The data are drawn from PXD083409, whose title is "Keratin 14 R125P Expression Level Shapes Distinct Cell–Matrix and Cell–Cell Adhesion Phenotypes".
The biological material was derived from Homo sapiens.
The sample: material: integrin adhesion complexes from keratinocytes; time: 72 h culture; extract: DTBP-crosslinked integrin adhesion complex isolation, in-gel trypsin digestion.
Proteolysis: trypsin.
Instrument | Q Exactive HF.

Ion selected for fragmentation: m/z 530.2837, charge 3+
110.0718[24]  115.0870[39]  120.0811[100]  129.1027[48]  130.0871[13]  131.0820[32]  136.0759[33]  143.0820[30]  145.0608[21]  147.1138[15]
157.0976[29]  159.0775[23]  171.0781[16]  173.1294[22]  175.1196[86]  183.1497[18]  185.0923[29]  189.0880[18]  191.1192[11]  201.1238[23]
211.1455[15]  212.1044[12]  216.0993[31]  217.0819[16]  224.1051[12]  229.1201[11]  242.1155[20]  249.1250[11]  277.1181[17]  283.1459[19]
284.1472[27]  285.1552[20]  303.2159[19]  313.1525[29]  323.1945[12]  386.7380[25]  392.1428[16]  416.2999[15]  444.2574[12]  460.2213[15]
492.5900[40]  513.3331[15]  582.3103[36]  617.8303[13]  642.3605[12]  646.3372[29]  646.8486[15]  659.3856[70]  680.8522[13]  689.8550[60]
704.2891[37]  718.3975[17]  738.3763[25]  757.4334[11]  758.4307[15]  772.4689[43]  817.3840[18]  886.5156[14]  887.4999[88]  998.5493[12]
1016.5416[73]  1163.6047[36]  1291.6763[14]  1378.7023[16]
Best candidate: (cam)-TGPFEDLKENLIR (prob. 0.85)
Modified residues: carbamidomethylation on the N-terminus | Elemental formula: C70H113N19O23 | Theoretical neutral mass: 1587.8257 Da | Mass error: +2.3 ppm | From protein: Tyrosine-protein kinase SYK (SYK, P43405) | Position in protein: 117-129 | Protein's organism: Homo sapiens | Observed mass: 1587.829 Da | Stretches of unproven order: E5-D6, K8-I12
Assignments:
175.1196  y1 +R
772.4689  y6
386.7380  y6^2+
159.0775  b1 +(cam)-T
216.0993  b2 +G
313.1525  b3 +P
460.2213  b4 +F
704.2891  b6 +ED
817.3840  b7 +L
131.0820  a1
285.1552  a3
120.0811  imm. F